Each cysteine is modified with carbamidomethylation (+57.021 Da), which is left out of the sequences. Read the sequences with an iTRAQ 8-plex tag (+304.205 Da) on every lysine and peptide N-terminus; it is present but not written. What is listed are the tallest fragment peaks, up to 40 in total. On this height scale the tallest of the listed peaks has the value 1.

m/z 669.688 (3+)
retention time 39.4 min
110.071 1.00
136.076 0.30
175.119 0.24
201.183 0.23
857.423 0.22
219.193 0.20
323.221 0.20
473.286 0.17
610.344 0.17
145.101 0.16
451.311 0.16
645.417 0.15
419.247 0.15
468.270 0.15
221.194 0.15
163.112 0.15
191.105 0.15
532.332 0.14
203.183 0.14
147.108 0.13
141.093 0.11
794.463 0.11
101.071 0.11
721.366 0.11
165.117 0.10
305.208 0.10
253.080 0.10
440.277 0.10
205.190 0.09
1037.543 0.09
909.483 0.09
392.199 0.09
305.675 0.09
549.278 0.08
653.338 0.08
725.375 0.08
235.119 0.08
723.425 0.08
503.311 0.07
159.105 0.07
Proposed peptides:
1. YSTSNIQDALHGQLR - 0.99
Intensity explained: 48%; Backbone bonds with an ion: 9 of 14; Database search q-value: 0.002; Taxon: Capra hircus
Peak identities:
101.07,imm Q
110.07,imm H
136.08,imm Y
175.12,y1
305.68,y5^2
440.28,a1
468.27,b1
473.29,y4
610.34,y5
723.43,y6
725.38,b4-H2O
794.46,y7
857.42,b5
909.48,y8
1037.54,y9

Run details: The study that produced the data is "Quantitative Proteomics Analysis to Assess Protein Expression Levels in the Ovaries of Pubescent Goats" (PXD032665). Sample organism: Capra hircus. Proteins were digested with trypsin. Measurements were performed with Q Exactive HF as the instrument.